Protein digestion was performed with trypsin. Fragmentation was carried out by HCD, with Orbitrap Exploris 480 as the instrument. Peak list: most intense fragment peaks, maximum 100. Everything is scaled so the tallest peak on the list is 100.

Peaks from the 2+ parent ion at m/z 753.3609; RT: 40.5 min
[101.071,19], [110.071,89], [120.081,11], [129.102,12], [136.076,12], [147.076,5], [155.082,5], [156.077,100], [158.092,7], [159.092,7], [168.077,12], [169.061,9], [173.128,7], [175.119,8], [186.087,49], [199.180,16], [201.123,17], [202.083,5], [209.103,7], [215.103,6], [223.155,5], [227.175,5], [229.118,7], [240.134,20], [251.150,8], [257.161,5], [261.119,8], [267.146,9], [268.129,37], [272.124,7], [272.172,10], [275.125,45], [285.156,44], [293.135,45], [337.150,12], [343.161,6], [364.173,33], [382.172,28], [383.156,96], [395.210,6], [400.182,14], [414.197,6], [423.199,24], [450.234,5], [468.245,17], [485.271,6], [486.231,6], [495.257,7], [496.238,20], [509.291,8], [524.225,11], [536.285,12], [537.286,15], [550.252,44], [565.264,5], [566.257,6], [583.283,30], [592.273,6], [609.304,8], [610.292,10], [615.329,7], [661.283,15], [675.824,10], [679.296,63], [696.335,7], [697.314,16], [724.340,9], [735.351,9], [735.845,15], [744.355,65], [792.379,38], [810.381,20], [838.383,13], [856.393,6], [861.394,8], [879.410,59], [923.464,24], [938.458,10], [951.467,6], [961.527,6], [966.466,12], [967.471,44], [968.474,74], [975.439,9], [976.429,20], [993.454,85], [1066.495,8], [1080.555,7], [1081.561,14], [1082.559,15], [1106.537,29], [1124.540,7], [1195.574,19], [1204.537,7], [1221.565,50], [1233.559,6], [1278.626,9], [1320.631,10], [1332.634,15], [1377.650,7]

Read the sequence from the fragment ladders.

Precursor neutral mass is 1504.707 Da (m/z 753.3609, charge state 2+).

y series (read from the C-terminus; start 19.018, water plus a proton):
y1 156.077: +137.059 = H
y2 293.135: +137.058 = H
y3 364.173: +71.038 = A
y4 550.252: +186.079 = W
y5 679.296: +129.044 = E
y6 792.379: +113.083 = L/I
y7 879.410: +87.031 = S
y8 993.454: +114.044 = N
y9 1106.537: +113.083 = L/I
y10 1221.565: +115.028 = D
y11 1320.631: +99.066 = V
y12 1377.650: +57.019 = G
Delta (MH+ - last y): 128.06 = Q

The b series is read from the N-terminus and starts from a proton (1.007):
b2 186.087: +185.080 = a mass that would fit A + N, or G + Q
b3 285.156: +99.069 = V
b4 400.182: +115.026 = D

The spectrum matches QGVDLNSIEWAHH, whose calculated mass is 1504.706 Da. The masses do not tell L from I, so that choice is not read from the ladders.

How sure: 99%
Marked peaks:
156.077: y(1)+
293.135: y(2)+
364.173: y(3)+
550.252: y(4)+
679.296: y(5)+
792.379: y(6)+
879.410: y(7)+
993.454: y(8)+
1106.537: y(9)+
1221.565: y(10)+
1320.631: y(11)+
1377.650: y(12)+
186.087: b(2)+
285.156: b(3)+
400.182: b(4)+
675.824: b(12)++
275.125: y(2)-H2O+
661.283: y(5)-H2O+
861.394: y(7)-H2O+
975.439: y(8)-H2O+
976.429: y(8)-NH3+
1204.537: y(10)-NH3+
168.077: b(2)-H2O+
169.061: b(2)-NH3+
267.146: b(3)-H2O+
268.129: b(3)-NH3+
382.172: b(4)-H2O+
383.156: b(4)-NH3+
495.257: b(5)-H2O+
496.238: b(5)-NH3+
609.304: b(6)-H2O+
696.335: b(7)-H2O+
697.314: b(7)-NH3+
938.458: b(9)-H2O+
1124.540: b(10)-H2O+
1195.574: b(11)-H2O+
1332.634: b(12)-H2O+
101.071: a(1)+
158.092: a(2)+
257.161: a(3)+
744.355: precursor-H2O++
173.128: internal SI-CO
201.123: internal SI
202.083: internal NS
209.103: internal AH
215.103: internal VD
229.118: internal DL
272.124: internal GVD
343.161: internal DLN
524.225: internal EWAH
110.071: imm(H)
159.092: imm(W)